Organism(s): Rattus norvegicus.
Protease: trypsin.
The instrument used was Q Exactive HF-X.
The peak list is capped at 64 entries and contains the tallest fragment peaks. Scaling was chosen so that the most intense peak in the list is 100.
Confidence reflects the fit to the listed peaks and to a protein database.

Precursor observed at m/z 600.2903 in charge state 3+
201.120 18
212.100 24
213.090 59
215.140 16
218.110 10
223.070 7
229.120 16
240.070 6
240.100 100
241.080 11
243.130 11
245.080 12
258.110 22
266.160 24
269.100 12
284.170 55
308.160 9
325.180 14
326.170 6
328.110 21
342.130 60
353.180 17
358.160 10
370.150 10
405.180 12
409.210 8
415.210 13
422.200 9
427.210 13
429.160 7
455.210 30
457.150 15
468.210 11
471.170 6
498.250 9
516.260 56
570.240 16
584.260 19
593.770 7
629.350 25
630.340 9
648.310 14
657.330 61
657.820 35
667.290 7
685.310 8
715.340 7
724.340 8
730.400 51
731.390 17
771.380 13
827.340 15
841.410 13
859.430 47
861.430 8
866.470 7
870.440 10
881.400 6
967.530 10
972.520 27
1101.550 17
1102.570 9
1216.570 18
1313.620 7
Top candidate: EQLDPDELETITMHK
Confidence: 99%
Molecular formula: C76H123N19O29S
Calculated monoisotopic mass: 1797.8455 Da
Mass error: +2.0 ppm
Cleavages seen: 11 of 14
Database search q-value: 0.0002
Residues the ladder does not order: E1-Q2, L3-D4, H14-K15
Labelled peaks:
215.140 int(TI)
229.120 int(LD)
240.100 b2-H2O
241.080 b2-NH3
258.110 b2
266.160 y2-H2O
284.170 y2
326.170 int(LDP)
342.130 int(PDE)
353.180 b3-H2O
358.160 int(DEL)
415.210 y3
455.210 int(PDEL)
468.210 b4-H2O
498.250 y4-H2O
516.260 y4
584.260 int(PDELE)
629.350 y5
648.310 y11-H2O++
657.330 y11++
730.400 y6
771.380 y13++
827.340 b7
841.410 y7-H2O
859.430 y7
972.520 y8
1101.550 y9
1216.570 y10
1313.620 y11